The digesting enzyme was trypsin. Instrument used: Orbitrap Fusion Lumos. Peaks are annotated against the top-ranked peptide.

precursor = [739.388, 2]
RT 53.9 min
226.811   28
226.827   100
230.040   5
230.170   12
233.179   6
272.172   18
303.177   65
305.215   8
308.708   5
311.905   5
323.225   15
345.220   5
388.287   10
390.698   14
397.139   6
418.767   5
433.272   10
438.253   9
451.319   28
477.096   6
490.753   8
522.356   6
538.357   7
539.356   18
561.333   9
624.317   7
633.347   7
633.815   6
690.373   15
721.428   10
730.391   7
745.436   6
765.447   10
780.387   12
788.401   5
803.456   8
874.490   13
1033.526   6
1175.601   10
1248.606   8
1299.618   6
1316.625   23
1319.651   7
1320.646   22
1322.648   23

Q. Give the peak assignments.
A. 303.177 y2; 788.401 y6; 433.272 b1; 561.333 b3; 690.373 b4; 803.456 b5; 874.490 b6; 1175.601 b8; 305.215 tag ion

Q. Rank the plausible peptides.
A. [+304.2071]-QGAELAWDQR
ID confidence: confident, 99%
Lower-ranked matches: none in contention

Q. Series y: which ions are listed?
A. y2 and y6.

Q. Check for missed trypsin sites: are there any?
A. No, none.

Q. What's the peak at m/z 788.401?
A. The peak at m/z 788.401 is y6: the last 6 residues (LAWDQR), charge 1+.

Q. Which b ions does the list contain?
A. b1, b3, b4, b5, b6 and b8.